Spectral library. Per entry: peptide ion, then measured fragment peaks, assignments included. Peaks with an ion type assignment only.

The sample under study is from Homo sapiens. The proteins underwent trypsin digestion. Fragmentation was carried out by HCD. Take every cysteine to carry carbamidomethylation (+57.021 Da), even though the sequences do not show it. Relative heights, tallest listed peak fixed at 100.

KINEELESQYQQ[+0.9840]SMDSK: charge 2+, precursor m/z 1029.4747
234.144 100 y2
349.172 51 y3
373.136 16 int. NEE
480.212 38 y4
567.245 74 y5
696.285 55 y6
727.394 40 b6
824.340 41 y7
856.446 67 b7
987.408 55 y8
1020.469 60 parent-H2O^2
1071.535 44 b9
1115.466 16 y9
1202.494 97 y10
1234.589 19 b10
1331.539 84 y11
1362.657 20 b11
1444.638 69 y12
1491.683 31 b12
1573.663 57 y13
1702.690 17 y14
1799.710 15 y15-NH3
1816.758 42 y15
1824.771 61 b15
ID confidence: 0.99

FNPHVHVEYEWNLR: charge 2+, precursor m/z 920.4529
235.120 12 int. PH
262.119 7 b2
334.188 6 int. PHV
496.231 11 b4
588.328 7 y4
595.301 24 b5
732.354 9 b6
789.897 100 y12^2
831.428 7 b7
1009.483 13 y7
1108.545 14 y8
1245.607 47 y9
1344.673 15 y10
ID confidence: 0.99

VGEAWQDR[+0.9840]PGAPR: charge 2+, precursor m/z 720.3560
102.055 11 imm(E)
157.097 28 b2
159.092 19 imm(W)
258.108 23 int. GEA
258.124 10 int. AW
272.172 33 y2
286.140 25 b3
357.177 23 b4
497.283 100 y5
515.262 13 a5
543.257 11 b5
654.368 21 y6
752.369 12 y7-NH3
769.396 33 y7
880.428 21 y8-NH3
897.455 41 y8
1066.508 11 y9-NH3
1083.533 25 y9
ID confidence: 0.99

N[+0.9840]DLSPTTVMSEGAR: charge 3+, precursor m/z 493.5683
104.054 36 imm(M)
158.093 19 y1-NH3
175.120 55 y1
231.062 23 b2
286.151 15 y3-NH3
303.178 51 y3
431.178 23 b4
432.225 18 y4
519.254 100 y5
650.294 78 y6
749.363 16 y7
ID confidence: 0.99